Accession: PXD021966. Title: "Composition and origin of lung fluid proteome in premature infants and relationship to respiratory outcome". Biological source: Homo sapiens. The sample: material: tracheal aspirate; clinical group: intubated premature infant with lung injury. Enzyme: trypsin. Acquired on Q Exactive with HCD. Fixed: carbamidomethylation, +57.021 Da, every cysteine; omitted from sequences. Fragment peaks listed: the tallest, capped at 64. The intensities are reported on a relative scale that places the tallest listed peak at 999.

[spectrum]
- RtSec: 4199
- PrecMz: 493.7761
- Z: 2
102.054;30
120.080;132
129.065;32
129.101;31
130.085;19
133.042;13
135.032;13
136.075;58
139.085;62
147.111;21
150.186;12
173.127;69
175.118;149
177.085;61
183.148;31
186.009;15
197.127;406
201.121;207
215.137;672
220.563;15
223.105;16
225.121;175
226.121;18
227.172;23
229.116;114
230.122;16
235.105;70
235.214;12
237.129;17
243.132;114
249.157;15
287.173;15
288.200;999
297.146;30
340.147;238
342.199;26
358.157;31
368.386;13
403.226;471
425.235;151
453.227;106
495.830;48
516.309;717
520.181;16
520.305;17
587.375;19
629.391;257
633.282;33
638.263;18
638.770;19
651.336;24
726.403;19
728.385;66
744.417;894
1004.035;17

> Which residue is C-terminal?
The residue is arginine (R).

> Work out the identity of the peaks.
102.05 is a1, 175.12 is y1, 201.12 is internal ID-CO, 215.14 is a2, 225.12 is b2-H2O, 227.17 is internal LL, 229.12 is internal ID, 243.13 is b2, 288.20 is y2, 340.15 is b3-H2O, 342.20 is internal IDL, 358.16 is b3, 403.23 is y3, 453.23 is b4-H2O, 516.31 is y4, 629.39 is y5, 726.40 is y6-H2O, 744.42 is y6

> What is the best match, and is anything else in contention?
1. EIDLLDIR (99%)

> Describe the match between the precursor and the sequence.
Against the calculated m/z of 493.7795, the error is -6.8 ppm.